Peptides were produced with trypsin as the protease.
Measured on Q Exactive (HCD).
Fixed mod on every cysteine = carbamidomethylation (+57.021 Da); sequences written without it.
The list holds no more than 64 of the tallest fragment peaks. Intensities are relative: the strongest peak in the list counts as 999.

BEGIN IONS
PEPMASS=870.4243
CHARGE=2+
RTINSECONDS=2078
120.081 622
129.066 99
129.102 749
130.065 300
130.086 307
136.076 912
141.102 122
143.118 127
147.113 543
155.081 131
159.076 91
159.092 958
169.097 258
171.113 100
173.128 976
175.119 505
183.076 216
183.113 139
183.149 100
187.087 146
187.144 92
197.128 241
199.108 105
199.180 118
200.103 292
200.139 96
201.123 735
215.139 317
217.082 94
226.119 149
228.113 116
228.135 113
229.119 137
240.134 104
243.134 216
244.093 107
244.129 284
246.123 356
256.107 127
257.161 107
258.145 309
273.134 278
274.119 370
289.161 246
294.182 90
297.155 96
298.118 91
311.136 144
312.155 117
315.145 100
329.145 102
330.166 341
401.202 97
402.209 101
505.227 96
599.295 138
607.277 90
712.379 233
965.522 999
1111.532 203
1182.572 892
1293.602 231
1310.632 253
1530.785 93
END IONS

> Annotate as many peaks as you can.
mz,ion
175.12,y1
289.16,y2
599.30,y4
712.38,y5
965.52,y8
1182.57,y10
1310.63,y11
244.13,b3
1293.60,y11-NH3
226.12,b3-H2O
129.10,a2
155.08,int. PG
246.12,int. SW-CO
256.11,int. SW-H2O
274.12,int. SW
315.15,int. WQ
120.08,imm. F
136.08,imm. Y
159.09,imm. W

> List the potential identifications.
1) GVSWQGCPGVLFYNR [99%]

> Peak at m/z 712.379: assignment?
At m/z 712.379: y5, corresponding to the last 5 residues (LFYNR), charge 1+.

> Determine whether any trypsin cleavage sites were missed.
Missed sites: 0.